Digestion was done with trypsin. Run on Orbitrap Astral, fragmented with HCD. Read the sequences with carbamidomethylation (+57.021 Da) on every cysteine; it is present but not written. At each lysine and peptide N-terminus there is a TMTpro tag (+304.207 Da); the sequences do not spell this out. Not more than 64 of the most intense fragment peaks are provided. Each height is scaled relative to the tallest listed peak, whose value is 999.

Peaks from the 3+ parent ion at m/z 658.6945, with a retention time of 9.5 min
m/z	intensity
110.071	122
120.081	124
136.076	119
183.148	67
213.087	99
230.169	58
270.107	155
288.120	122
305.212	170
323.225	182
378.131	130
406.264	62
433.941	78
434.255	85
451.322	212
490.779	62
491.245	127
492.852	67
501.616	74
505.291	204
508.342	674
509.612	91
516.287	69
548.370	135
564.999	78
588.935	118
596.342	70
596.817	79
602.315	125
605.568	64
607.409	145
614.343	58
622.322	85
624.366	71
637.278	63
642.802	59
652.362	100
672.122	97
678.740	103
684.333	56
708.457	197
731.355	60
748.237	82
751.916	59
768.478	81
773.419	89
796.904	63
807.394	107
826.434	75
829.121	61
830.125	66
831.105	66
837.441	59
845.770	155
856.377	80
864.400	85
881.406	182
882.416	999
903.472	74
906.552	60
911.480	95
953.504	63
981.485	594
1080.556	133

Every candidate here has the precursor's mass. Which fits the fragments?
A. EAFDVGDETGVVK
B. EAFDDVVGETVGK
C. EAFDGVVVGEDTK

Best fit: B
How many b and y ions does each candidate match? 4 for A, 10 for B and 4 for C.

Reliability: very high, 99%
Peak labels: 451.322 -> y1, 508.342 -> y2, 607.409 -> y3, 708.457 -> y4, 434.255 -> b1, 505.291 -> b2, 652.362 -> b3, 882.416 -> b5, 981.485 -> b6, 1080.556 -> b7, 864.400 -> b5-H2O, 406.264 -> a1, 624.366 -> a3, 270.107 -> internal GET-H2O, 288.120 -> internal GET, 378.131 -> internal FDD, 120.081 -> imm(F), 305.212 -> whole tag